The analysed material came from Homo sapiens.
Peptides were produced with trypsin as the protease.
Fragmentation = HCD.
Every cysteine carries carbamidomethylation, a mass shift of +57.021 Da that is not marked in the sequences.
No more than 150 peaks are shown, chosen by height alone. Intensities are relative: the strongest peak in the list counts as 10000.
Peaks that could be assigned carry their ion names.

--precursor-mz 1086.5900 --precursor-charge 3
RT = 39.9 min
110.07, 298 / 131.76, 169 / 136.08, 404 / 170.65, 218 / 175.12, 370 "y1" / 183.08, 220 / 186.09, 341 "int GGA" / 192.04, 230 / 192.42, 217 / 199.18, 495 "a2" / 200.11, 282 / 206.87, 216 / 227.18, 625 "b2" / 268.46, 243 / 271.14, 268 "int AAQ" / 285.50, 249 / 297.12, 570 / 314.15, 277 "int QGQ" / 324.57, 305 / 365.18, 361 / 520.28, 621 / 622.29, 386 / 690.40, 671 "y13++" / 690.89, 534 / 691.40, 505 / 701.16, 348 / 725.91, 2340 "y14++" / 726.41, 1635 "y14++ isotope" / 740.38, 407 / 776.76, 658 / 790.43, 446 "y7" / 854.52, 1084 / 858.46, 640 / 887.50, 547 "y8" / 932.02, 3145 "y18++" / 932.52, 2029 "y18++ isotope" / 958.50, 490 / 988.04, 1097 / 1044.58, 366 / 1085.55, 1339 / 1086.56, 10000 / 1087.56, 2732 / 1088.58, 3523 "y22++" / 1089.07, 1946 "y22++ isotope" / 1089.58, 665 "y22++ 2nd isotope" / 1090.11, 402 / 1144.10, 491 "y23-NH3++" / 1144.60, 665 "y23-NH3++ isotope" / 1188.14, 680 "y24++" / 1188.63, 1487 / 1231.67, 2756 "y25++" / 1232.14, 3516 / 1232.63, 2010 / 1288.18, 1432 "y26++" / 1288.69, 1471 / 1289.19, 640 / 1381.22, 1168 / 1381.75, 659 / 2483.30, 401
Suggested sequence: ILAAQGQLSAQGGAQPSVEAPAAPRPTATQLTR via the M+1 peak (weak, 55%); ILAAQGQLSAQ(+0.98)GGAQPSVEAPAAPRPTATQLTR (very weak, 30%)
Protein's organism: Homo sapiens; Precursor neutral mass: 3256.748 Da (M+1 peak)